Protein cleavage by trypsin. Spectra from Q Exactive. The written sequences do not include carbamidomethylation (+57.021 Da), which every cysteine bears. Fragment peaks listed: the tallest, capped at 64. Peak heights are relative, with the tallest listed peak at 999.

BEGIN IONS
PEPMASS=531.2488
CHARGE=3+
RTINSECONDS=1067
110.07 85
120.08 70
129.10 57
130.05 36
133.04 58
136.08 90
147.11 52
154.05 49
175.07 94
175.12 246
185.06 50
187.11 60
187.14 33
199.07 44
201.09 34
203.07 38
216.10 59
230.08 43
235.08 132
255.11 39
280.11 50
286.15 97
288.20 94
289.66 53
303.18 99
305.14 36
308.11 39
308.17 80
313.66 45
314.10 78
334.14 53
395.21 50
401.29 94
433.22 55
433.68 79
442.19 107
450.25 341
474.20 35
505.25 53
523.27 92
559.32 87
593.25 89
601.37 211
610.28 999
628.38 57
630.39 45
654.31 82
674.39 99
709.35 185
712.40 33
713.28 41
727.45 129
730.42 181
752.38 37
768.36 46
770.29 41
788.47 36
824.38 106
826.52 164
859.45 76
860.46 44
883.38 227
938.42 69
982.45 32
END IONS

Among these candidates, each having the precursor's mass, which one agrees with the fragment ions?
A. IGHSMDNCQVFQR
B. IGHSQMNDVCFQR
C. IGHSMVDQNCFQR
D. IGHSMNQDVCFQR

The answer is B, IGHSQMNDVCFQR. b and y ions matched to peaks: 5 for A, 15 for B, 7 for C and 12 for D.

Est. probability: 99%
Ion assignments: 110.07 (immonium H) | 120.08 (immonium F) | 133.04 (immonium C(cam)) | 175.12 (y1) | 216.10 (internal SQ) | 230.08 (internal ND) | 280.11 (internal CF-CO) | 286.15 (y2-NH3) | 303.18 (y2) | 308.11 (internal CF) | 308.17 (b3) | 395.21 (b4) | 433.22 (y3-NH3) | 433.68 (b8-NH3^2) | 442.19 (b8^2) | 450.25 (y3) | 505.25 (b5-H2O) | 523.27 (b5) | 593.25 (y4-NH3) | 610.28 (y4) | 654.31 (b6) | 709.35 (y5) | 768.36 (b7) | 824.38 (y6) | 883.38 (b8) | 938.42 (y7) | 982.45 (b9)